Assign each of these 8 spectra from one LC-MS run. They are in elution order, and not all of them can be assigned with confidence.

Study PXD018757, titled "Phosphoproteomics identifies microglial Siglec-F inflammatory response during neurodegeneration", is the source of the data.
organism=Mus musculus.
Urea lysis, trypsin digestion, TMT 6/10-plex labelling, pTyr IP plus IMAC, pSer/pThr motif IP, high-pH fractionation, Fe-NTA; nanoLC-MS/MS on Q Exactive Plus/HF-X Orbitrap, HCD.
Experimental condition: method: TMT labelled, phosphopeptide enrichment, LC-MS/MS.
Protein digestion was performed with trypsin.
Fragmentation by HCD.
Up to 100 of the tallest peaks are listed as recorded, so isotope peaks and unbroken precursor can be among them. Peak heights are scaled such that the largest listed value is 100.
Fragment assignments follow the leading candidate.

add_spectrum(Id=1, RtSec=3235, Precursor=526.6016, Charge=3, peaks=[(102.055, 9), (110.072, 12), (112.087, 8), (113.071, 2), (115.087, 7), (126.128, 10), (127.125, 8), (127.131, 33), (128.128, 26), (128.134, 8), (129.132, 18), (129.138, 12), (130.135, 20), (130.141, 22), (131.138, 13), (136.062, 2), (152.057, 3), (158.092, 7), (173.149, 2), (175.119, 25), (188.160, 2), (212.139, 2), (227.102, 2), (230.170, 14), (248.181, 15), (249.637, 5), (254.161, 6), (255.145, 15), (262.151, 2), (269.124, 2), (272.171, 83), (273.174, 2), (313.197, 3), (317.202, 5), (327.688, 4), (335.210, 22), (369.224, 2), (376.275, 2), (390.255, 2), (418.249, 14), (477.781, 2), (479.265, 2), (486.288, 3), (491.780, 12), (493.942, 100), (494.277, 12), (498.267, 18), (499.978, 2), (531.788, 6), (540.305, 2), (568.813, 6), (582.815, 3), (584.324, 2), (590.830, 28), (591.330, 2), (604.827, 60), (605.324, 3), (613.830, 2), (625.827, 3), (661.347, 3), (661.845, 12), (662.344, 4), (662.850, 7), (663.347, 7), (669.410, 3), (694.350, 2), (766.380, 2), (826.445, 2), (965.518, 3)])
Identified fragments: 175.119 = y(1); 272.171 = y(2); 498.267 = y(4); 249.637 = y(4)(2+); 327.688 = y(5)(2+); 317.202 = b(1); 418.249 = b(2); 158.092 = y(1)-NH3; 254.161 = y(2)-H2O; 255.145 = y(2)-NH3; 766.380 = y(6)-NH3; 965.518 = y(8)-H3PO4; 531.788 = y(9)-H3PO4(2+); 584.324 = b(4)-H3PO4; 826.445 = b(6)-H3PO4; 491.780 = b(7)-H3PO4(2+); 540.305 = b(8)-H3PO4(2+); 604.827 = b(9)-H3PO4(2+); 390.255 = a(2); 493.942 = prec-H3PO4(3+); 227.102 = internal PE; 102.055 = imm E; 112.087 = imm R-NH3; 230.170 = whole tag; 126.128 = reporter; 127.125 = reporter; 127.131 = reporter; 128.128 = reporter; 128.134 = reporter; 129.132 = reporter; 129.138 = reporter; 130.135 = reporter; 130.141 = reporter; 131.138 = reporter; 273.174 = y(2) isotope; 494.277 = prec-H3PO4(3+) isotope; 605.324 = b(9)-H3PO4(2+) isotope
Sequence: (tmt)-STPS(ph)LERPEPR (99%)
Mods: a TMT 6/10/11-plex tag on the N-terminus and phosphorylation on S4; Calculated monoisotopic mass: 1576.7813 Da; Matched intensity: 78%; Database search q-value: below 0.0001

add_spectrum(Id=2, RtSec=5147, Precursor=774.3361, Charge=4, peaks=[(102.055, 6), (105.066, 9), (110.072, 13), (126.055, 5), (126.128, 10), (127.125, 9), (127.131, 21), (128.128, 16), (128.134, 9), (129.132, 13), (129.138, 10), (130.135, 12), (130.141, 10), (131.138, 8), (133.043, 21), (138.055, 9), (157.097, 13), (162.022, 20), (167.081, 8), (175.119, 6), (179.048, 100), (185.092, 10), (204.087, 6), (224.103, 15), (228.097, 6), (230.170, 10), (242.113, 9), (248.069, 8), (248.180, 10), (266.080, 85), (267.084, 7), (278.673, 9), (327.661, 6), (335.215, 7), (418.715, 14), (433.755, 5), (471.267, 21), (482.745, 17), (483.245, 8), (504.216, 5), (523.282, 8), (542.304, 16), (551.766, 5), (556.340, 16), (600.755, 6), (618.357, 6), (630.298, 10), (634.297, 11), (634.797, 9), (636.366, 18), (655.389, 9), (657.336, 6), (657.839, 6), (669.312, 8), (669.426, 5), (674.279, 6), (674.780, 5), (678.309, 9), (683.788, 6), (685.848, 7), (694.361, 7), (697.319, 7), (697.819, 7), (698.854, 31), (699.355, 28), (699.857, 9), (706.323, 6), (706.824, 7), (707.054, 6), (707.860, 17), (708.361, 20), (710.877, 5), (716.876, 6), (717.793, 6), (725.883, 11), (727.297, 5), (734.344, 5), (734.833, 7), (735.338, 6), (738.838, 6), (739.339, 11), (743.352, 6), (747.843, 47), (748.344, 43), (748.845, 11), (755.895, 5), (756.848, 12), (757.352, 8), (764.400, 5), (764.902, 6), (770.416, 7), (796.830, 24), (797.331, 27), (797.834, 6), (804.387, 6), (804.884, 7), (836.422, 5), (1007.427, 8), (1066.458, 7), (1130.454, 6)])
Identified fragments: 179.048 = y(1); 266.080 = y(2); 1130.454 = y(10); 327.661 = b(3)(2+); 248.069 = y(2)-H2O; 1066.458 = y(10)-CH4SO; 556.340 = b(3)-H3PO4; 278.673 = b(3)-H3PO4(2+); 669.426 = b(4)-H3PO4; 335.215 = b(4)-H3PO4(2+); 836.422 = b(5)-H3PO4; 418.715 = b(5)-H3PO4(2+); 482.745 = b(6)-H3PO4(2+); 634.297 = b(9)-H3PO4(2+); 674.279 = b(9)-H2O(2+); 717.793 = b(10)-H2O(2+); 706.323 = b(11)-H3PO4(2+); 756.848 = b(12)-H3PO4(2+); 796.830 = b(12)-H2O(2+); 224.103 = internal PSG-H2O; 242.113 = internal PSG; 102.055 = imm E; 110.072 = imm H; 133.043 = imm C(cam); 230.170 = whole tag; 126.128 = reporter; 127.125 = reporter; 127.131 = reporter; 128.128 = reporter; 128.134 = reporter; 129.132 = reporter; 129.138 = reporter; 130.135 = reporter; 130.141 = reporter; 131.138 = reporter; 267.084 = y(2) isotope; 483.245 = b(6)-H3PO4(2+) isotope; 634.797 = b(9)-H3PO4(2+) isotope; 674.780 = b(9)-H2O(2+) isotope; 706.824 = b(11)-H3PO4(2+) isotope; 757.352 = b(12)-H3PO4(2+) isotope; 797.331 = b(12)-H2O(2+) isotope; 797.834 = b(12)-H2O(2+) 2nd isotope
Sequence: (tmt)-S(ph)RTLS(ph)QSSESGTLPSGPPGHTM(ox)EVSC(cam) (50%); (tmt)-SRT(ph)LS(ph)QSSESGTLPSGPPGHTM(ox)EVSC(cam) (40%)
The site of the modification is ambiguous.

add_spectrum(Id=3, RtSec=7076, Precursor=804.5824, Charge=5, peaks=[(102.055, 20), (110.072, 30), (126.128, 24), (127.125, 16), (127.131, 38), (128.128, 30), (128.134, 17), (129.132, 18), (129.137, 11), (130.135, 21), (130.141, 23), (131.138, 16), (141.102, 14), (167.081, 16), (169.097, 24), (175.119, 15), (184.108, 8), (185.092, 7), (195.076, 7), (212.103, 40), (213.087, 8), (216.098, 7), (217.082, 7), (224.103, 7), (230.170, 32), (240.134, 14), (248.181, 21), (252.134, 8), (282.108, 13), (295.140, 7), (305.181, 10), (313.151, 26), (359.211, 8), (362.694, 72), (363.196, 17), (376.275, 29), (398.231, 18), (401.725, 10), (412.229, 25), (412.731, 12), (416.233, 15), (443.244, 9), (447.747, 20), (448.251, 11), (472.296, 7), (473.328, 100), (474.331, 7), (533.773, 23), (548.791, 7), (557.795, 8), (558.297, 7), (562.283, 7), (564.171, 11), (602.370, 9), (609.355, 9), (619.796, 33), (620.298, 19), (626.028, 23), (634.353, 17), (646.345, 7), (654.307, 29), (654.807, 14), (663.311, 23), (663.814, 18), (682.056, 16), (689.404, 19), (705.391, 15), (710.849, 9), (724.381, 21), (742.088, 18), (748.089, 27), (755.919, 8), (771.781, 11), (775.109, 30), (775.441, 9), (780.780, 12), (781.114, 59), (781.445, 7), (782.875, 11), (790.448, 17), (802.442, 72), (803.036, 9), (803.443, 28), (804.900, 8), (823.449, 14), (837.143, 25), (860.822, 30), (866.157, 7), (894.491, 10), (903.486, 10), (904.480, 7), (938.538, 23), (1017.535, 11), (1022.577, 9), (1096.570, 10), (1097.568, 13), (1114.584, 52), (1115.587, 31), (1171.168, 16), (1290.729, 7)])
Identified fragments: 175.119 = y(1); 634.353 = y(6); 705.391 = y(7); 802.442 = y(8); 401.725 = y(8)(2+); 903.486 = y(9); 1017.535 = y(10); 1114.584 = y(11); 557.795 = y(11)(2+); 359.211 = b(1); 472.296 = b(2); 609.355 = b(3); 305.181 = b(3)(2+); 724.381 = b(4); 362.694 = b(4)(2+); 823.449 = b(5); 412.229 = b(5)(2+); 894.491 = b(6); 447.747 = b(6)(2+); 533.773 = b(8)(2+); 562.283 = b(9)(2+); 619.796 = b(10)(2+); 663.311 = b(11)(2+); 443.244 = y(9)-H2O(2+); 1096.570 = y(11)-H2O; 1097.568 = y(11)-NH3; 548.791 = y(11)-H2O(2+); 654.307 = b(11)-H2O(2+); 710.849 = b(12)-H2O(2+); 782.875 = b(14)-H3PO4(2+); 252.134 = internal PGP; 295.140 = internal PNT-H2O; 313.151 = internal PNT; 102.055 = imm E; 110.072 = imm H; 230.170 = whole tag; 126.128 = reporter; 127.125 = reporter; 127.131 = reporter; 128.128 = reporter; 128.134 = reporter; 129.132 = reporter; 129.137 = reporter; 130.135 = reporter; 130.141 = reporter; 131.138 = reporter; 363.196 = b(4)(2+) isotope; 412.731 = b(5)(2+) isotope; 448.251 = b(6)(2+) isotope; 558.297 = y(11)(2+) isotope; 620.298 = b(10)(2+) isotope; 654.807 = b(11)-H2O(2+) isotope; 663.814 = b(11)(2+) isotope; 803.443 = y(8) isotope; 1115.587 = y(11) isotope
Sequence: (tmt)-EIHDVAGDGDSLGS(ph)PGPTRS(ph)PSLGNVPNTPASTISAR (50%); (tmt)-EIHDVAGDGDS(ph)LGSPGPTRS(ph)PSLGNVPNTPASTISAR (15%); (tmt)-EIHDVAGDGDSLGS(ph)PGPTRSPS(ph)LGNVPNTPASTISAR (10%); (tmt)-EIHDVAGDGDSLGS(ph)PGPT(ph)RSPSLGNVPNTPASTISAR (10%)
The site of the modification is ambiguous.

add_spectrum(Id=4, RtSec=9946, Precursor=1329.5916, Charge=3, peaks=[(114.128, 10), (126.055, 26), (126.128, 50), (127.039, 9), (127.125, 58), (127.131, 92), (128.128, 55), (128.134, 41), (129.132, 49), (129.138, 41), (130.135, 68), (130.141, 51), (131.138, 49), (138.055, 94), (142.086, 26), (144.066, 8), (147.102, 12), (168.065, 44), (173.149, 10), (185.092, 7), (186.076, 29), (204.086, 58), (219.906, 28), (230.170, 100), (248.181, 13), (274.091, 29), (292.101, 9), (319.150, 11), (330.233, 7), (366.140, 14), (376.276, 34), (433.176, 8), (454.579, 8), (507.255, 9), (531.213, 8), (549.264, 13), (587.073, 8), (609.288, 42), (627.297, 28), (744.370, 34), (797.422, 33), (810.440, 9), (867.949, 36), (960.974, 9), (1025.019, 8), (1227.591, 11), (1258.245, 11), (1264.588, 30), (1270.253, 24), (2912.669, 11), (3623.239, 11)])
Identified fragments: 376.276 = y(1); 797.422 = y(4); 744.370 = b(5); 810.440 = b(10)(2+); 867.949 = b(11)(2+); 960.974 = b(13)(2+); 1025.019 = b(15)(2+); 1227.591 = b(18)(2+); 330.233 = a(1); 230.170 = whole tag; 126.128 = reporter; 127.125 = reporter; 127.131 = reporter; 128.128 = reporter; 128.134 = reporter; 129.132 = reporter; 129.138 = reporter; 130.135 = reporter; 130.141 = reporter; 131.138 = reporter
Sequence: (tmt)-QGVDDIEK(tmt)FEDEGAGFEES(ph)S(ph)ETGDYEEK(tmt) (35%); (tmt)-QGVDDIEK(tmt)FEDEGAGFEESS(ph)ET(ph)GDYEEK(tmt) (25%); (tmt)-QGVDDIEK(tmt)FEDEGAGFEES(ph)SET(ph)GDYEEK(tmt) (25%)
The site of the modification is ambiguous.

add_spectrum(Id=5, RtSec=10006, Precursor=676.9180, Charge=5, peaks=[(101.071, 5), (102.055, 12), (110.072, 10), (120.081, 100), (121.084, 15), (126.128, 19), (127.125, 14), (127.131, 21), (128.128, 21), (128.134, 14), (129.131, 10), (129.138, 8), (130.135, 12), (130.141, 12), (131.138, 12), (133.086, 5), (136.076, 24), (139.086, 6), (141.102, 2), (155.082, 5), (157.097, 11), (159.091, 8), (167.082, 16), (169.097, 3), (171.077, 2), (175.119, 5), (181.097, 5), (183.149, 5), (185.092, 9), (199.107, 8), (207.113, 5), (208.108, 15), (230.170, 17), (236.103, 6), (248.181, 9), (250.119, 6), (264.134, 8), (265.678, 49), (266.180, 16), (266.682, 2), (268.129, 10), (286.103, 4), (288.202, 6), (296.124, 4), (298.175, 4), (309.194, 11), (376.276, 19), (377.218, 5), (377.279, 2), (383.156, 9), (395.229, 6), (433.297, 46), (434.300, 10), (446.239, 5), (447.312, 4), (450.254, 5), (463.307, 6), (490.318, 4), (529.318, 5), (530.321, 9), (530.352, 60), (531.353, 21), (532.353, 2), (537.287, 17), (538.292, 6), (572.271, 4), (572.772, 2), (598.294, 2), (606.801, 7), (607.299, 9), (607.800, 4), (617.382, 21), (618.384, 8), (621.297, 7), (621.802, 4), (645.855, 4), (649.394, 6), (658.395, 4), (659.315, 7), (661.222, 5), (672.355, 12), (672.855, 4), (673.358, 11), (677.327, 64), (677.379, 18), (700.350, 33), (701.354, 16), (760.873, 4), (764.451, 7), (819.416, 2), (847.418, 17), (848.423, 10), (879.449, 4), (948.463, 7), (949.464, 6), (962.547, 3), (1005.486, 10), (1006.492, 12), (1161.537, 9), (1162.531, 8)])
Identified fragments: 376.276 = y(1); 433.297 = y(2); 530.352 = y(3); 265.678 = y(3)(2+); 617.382 = y(4); 309.194 = y(4)(2+); 764.451 = y(5); 962.547 = y(7); 450.254 = b(2); 537.287 = b(3); 700.350 = b(4); 847.418 = b(5); 948.463 = b(6); 1005.486 = b(7); 1161.537 = b(9)-H3PO4; 672.355 = a(4); 155.082 = internal PG; 157.097 = internal PS-CO; 167.082 = internal PS-H2O; 181.097 = internal TP-H2O; 185.092 = internal PS; 199.107 = internal TP; 102.055 = imm E; 120.081 = imm F; 136.076 = imm Y; 230.170 = whole tag; 126.128 = reporter; 127.125 = reporter; 127.131 = reporter; 128.128 = reporter; 128.134 = reporter; 129.131 = reporter; 129.138 = reporter; 130.135 = reporter; 130.141 = reporter; 131.138 = reporter; 121.084 = imm F isotope; 266.180 = y(3)(2+) isotope; 266.682 = y(3)(2+) 2nd isotope; 377.279 = y(1) isotope; 434.300 = y(2) isotope; 531.353 = y(3) isotope; 532.353 = y(3) 2nd isotope; 538.292 = b(3) isotope; 618.384 = y(4) isotope; 701.354 = b(4) isotope; 848.423 = b(5) isotope; 949.464 = b(6) isotope; 1006.492 = b(7) isotope; 1162.531 = b(9)-H3PO4 isotope
Sequence: (tmt)-GYSYFTGSS(ph)PPLS(ph)PSTPSESPTFSPGK(tmt) (25%); (tmt)-GYSYFTGSS(ph)PPLSPSTPSES(ph)PTFSPGK(tmt) (20%); (tmt)-GYSYFTGSS(ph)PPLSPST(ph)PSESPTFSPGK(tmt) (10%); (tmt)-GYSYFTGS(ph)SPPLS(ph)PSTPSESPTFSPGK(tmt) (5%)
The site of the modification is ambiguous.

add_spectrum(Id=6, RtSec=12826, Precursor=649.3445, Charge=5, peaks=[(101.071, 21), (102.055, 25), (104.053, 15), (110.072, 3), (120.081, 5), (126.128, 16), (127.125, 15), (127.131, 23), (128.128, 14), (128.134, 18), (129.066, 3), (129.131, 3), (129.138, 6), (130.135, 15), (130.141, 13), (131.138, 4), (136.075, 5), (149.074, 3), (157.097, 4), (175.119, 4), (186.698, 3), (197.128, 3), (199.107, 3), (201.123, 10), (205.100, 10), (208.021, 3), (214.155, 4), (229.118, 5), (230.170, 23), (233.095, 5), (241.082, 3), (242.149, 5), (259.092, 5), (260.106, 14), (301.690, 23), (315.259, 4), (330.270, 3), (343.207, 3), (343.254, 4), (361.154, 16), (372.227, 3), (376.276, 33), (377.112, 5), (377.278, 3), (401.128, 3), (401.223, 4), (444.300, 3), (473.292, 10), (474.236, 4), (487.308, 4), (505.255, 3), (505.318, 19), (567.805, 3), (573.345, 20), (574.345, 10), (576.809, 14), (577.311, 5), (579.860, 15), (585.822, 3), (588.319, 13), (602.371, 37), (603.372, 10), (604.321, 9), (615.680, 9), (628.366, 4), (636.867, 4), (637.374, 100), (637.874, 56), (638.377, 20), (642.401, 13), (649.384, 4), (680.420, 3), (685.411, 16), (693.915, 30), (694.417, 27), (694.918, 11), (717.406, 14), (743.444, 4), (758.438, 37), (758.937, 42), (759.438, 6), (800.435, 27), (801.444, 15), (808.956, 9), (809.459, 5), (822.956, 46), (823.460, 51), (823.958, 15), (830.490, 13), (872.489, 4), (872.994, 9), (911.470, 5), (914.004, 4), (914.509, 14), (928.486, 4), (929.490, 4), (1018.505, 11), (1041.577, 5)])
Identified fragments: 376.276 = y(1); 505.318 = y(2); 602.371 = y(3); 301.690 = y(3)(2+); 343.254 = b(1); 444.300 = b(2); 573.345 = b(3); 579.860 = b(6)(2+); 637.374 = b(7)(2+); 693.915 = b(8)(2+); 758.438 = b(9)(2+); 822.956 = b(10)(2+); 872.489 = b(11)(2+); 487.308 = y(2)-H2O; 685.411 = y(4)-H3PO4; 343.207 = y(4)-H3PO4(2+); 800.435 = y(5)-H3PO4; 928.486 = y(6)-H3PO4; 1041.577 = y(7)-H3PO4; 628.366 = b(7)-H2O(2+); 914.004 = b(12)-H2O(2+); 914.509 = b(12)-NH3(2+); 315.259 = a(1); 201.123 = internal VT; 205.100 = internal TM-CO; 214.155 = internal QL-CO; 229.118 = internal LD; 233.095 = internal TM; 241.082 = internal EE-H2O; 242.149 = internal QL; 259.092 = internal EE; 260.106 = internal MQ; 361.154 = internal TMQ; 473.292 = internal DK(tmt); 474.236 = internal TMQL; 588.319 = internal DK(tmt)D; 101.071 = imm Q; 102.055 = imm E; 104.053 = imm M; 230.170 = whole tag; 126.128 = reporter; 127.125 = reporter; 127.131 = reporter; 128.128 = reporter; 128.134 = reporter; 129.131 = reporter; 129.138 = reporter; 130.135 = reporter; 130.141 = reporter; 131.138 = reporter; 377.278 = y(1) isotope; 574.345 = b(3) isotope; 603.372 = y(3) isotope; 637.874 = b(7)(2+) isotope; 638.377 = b(7)(2+) 2nd isotope; 694.417 = b(8)(2+) isotope; 694.918 = b(8)(2+) 2nd isotope; 758.937 = b(9)(2+) isotope; 759.438 = b(9)(2+) 2nd isotope; 801.444 = y(5)-H3PO4 isotope; 823.460 = b(10)(2+) isotope; 823.958 = b(10)(2+) 2nd isotope; 929.490 = y(6)-H3PO4 isotope
Sequence: (tmt)-ITELDK(tmt)DLEEVTMQLQDT(ph)PEK(tmt) (99%)
Mods: a TMT 6/10/11-plex tag on the N-terminus, a TMT 6/10/11-plex tag on K6, phosphorylation on T18 and a TMT 6/10/11-plex tag on K21; Calculated monoisotopic mass: 3241.6649 Da; Matched intensity: 84%

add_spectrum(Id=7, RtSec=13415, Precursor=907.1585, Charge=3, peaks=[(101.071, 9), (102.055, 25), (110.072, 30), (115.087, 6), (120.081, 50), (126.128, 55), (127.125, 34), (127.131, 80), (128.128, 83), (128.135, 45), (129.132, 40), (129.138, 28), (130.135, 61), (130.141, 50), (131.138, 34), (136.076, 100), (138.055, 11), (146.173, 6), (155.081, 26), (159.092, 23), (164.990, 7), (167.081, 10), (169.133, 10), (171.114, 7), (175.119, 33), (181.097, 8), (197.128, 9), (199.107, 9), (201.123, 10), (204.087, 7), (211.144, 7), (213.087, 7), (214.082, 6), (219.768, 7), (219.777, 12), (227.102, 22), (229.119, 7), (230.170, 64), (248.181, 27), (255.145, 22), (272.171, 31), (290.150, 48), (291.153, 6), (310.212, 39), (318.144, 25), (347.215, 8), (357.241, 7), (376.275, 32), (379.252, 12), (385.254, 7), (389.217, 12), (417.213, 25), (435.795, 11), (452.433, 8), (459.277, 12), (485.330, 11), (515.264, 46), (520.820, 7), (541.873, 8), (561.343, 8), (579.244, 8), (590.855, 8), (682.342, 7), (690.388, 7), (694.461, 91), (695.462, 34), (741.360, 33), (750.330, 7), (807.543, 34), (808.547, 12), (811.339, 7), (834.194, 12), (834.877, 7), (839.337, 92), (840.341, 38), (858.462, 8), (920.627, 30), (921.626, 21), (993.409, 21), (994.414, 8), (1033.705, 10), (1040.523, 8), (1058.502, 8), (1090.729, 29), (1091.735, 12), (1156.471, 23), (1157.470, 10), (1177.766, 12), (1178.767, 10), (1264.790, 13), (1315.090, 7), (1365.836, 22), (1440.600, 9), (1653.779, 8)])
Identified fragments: 175.119 = y(1); 272.171 = y(2); 385.254 = y(3); 694.461 = y(6); 807.543 = y(7); 920.627 = y(8); 1033.705 = y(9); 1090.729 = y(10); 1177.766 = y(11); 1264.790 = y(12); 1365.836 = y(13); 839.337 = b(5); 993.409 = b(7); 1156.471 = b(8); 255.145 = y(2)-NH3; 515.264 = b(3)-H3PO4; 741.360 = b(5)-H3PO4; 1058.502 = b(8)-H3PO4; 811.339 = a(5); 155.081 = internal PG; 169.133 = internal PV-CO; 171.114 = internal GL; 197.128 = internal PV; 199.107 = internal PE-CO; 201.123 = internal VT; 211.144 = internal LP; 227.102 = internal PE; 310.212 = internal LPV; 318.144 = internal PGY; 417.213 = internal PGYV; 102.055 = imm E; 136.076 = imm Y; 230.170 = whole tag; 126.128 = reporter; 127.125 = reporter; 127.131 = reporter; 128.128 = reporter; 128.135 = reporter; 129.132 = reporter; 129.138 = reporter; 130.135 = reporter; 130.141 = reporter; 131.138 = reporter; 695.462 = y(6) isotope; 808.547 = y(7) isotope; 840.341 = b(5) isotope; 921.626 = y(8) isotope; 994.414 = b(7) isotope; 1091.735 = y(10) isotope; 1157.470 = b(8) isotope; 1178.767 = y(11) isotope
Sequence: (tmt)-SES(ph)PEPGYVVTSSGLLLPVLLPR (98%)
Mods: a TMT 6/10/11-plex tag on the N-terminus and phosphorylation on S3; Calculated monoisotopic mass: 2718.4448 Da; Matched intensity: 75%

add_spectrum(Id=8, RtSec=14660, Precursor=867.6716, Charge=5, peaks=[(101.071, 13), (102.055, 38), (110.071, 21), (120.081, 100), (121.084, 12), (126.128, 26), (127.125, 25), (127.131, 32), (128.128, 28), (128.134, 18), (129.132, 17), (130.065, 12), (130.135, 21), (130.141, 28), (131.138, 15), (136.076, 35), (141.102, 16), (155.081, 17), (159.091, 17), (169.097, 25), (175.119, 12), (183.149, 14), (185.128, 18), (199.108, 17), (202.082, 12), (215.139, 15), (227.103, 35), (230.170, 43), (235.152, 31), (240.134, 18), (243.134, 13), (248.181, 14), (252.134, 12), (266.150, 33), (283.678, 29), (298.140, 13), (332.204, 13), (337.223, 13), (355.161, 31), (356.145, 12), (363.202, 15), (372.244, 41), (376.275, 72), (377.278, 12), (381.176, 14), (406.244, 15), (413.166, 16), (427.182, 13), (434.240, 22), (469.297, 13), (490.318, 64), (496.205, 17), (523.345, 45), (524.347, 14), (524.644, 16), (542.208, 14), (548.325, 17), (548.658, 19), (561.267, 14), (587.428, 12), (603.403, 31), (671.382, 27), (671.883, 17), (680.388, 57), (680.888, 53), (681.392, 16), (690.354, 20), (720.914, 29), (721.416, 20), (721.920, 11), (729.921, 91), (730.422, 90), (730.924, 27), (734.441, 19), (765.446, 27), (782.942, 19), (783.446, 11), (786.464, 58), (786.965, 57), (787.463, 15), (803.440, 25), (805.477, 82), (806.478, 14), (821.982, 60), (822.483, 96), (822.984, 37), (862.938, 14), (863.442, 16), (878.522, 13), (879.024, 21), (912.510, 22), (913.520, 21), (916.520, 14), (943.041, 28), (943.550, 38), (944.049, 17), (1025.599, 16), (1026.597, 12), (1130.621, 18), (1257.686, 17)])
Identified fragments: 376.275 = y(1); 523.345 = y(2); 765.446 = y(4); 912.510 = y(5); 1025.599 = y(6); 587.428 = b(1); 680.388 = b(9)(2+); 729.921 = b(10)(2+); 786.464 = b(11)(2+); 821.982 = b(12)(2+); 878.522 = b(13)(2+); 943.041 = b(14)(2+); 671.382 = b(9)-H2O(2+); 720.914 = b(10)-H2O(2+); 101.071 = imm Q; 102.055 = imm E; 120.081 = imm F; 136.076 = imm Y; 230.170 = whole tag; 126.128 = reporter; 127.125 = reporter; 127.131 = reporter; 128.128 = reporter; 128.134 = reporter; 129.132 = reporter; 130.135 = reporter; 130.141 = reporter; 131.138 = reporter; 121.084 = imm F isotope; 377.278 = y(1) isotope; 524.347 = y(2) isotope; 671.883 = b(9)-H2O(2+) isotope; 680.888 = b(9)(2+) isotope; 681.392 = b(9)(2+) 2nd isotope; 721.416 = b(10)-H2O(2+) isotope; 721.920 = b(10)-H2O(2+) 2nd isotope; 730.422 = b(10)(2+) isotope; 730.924 = b(10)(2+) 2nd isotope; 786.965 = b(11)(2+) isotope; 787.463 = b(11)(2+) 2nd isotope; 822.483 = b(12)(2+) isotope; 822.984 = b(12)(2+) 2nd isotope; 879.024 = b(13)(2+) isotope; 913.520 = y(5) isotope; 943.550 = b(14)(2+) isotope; 944.049 = b(14)(2+) 2nd isotope; 1026.597 = y(6) isotope
Sequence: (tmt)-K(tmt)PPTFGDASVIALELLNSGYEFDEGSIIFNQFK(tmt) (90%)
Mods: a TMT 6/10/11-plex tag on the N-terminus, a TMT 6/10/11-plex tag on K1 and a TMT 6/10/11-plex tag on K33; Calculated monoisotopic mass: 4333.3131 Da; Matched intensity: 60%; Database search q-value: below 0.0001